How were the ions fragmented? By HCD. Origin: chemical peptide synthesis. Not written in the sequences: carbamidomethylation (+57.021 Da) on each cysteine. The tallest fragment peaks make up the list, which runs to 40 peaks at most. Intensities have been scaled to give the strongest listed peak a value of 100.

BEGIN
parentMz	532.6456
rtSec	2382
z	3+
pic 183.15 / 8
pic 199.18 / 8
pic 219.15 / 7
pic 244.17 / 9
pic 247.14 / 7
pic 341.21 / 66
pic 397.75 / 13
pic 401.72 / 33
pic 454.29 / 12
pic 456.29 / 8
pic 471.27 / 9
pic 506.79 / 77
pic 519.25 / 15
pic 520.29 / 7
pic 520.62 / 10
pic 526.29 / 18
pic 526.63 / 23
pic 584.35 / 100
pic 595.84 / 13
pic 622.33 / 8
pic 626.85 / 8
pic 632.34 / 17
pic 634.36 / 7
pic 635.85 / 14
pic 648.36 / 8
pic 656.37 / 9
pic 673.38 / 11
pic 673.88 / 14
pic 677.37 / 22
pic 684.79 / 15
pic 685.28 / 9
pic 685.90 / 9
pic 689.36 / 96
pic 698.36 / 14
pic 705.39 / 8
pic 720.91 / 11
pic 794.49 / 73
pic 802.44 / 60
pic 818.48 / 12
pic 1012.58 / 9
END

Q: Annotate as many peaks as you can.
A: 341.21 is b6++ | 397.75 is b7++ | 401.72 is y8++ | 454.29 is b8++ | 471.27 is b4 | 506.79 is y10++ | 519.25 is y5 | 584.35 is b5 | 632.34 is y6 | 689.36 is y7 | 794.49 is b7 | 802.44 is y8 | 1012.58 is y10

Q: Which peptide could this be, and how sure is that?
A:
* RNVTIPIIGLNNSGK (very high)

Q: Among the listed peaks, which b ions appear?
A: b4, b5, b6, b7 and b8.

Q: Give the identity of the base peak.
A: The peak at m/z 584.35 comes from b5, that is, the first 5 residues (RNVTI), charge 1+.

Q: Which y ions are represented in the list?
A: y5, y6, y7, y8 and y10.

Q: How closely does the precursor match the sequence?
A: Calc. m/z 532.6458, error -0.3 ppm.